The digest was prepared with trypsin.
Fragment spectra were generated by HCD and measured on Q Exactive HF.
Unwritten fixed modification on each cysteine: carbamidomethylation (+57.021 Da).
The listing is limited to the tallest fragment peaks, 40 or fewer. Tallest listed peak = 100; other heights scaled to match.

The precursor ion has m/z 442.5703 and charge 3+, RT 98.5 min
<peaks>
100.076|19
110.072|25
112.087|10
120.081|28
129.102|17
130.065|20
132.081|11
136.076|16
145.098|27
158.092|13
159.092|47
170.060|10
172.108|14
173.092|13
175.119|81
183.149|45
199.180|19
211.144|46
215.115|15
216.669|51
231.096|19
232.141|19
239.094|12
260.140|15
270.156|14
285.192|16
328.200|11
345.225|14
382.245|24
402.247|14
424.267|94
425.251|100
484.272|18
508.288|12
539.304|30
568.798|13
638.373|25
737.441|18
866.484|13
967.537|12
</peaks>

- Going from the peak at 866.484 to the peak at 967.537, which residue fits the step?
  Peak-to-peak difference 101.053; matches threonine (T), residue mass 101.048.

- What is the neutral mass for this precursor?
  1324.689 Da, obtained as 3 × (m/z − 1.00728).

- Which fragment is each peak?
  110.07 -> immonium H; 112.09 -> immonium R-NH3; 145.10 -> a2; 158.09 -> y1-NH3; 159.09 -> immonium W; 173.09 -> b2; 175.12 -> y1; 270.16 -> y4 2+; 402.25 -> y3; 484.27 -> y8 2+; 539.30 -> y4; 568.80 -> y9-NH3 2+; 638.37 -> y5; 737.44 -> y6; 866.48 -> y7; 967.54 -> y8

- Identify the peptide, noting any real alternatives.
  ATWTEVVHINR
P(correct): 99%

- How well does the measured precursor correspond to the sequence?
  The mass error is +0.2 ppm, as the calculated m/z is 442.5702.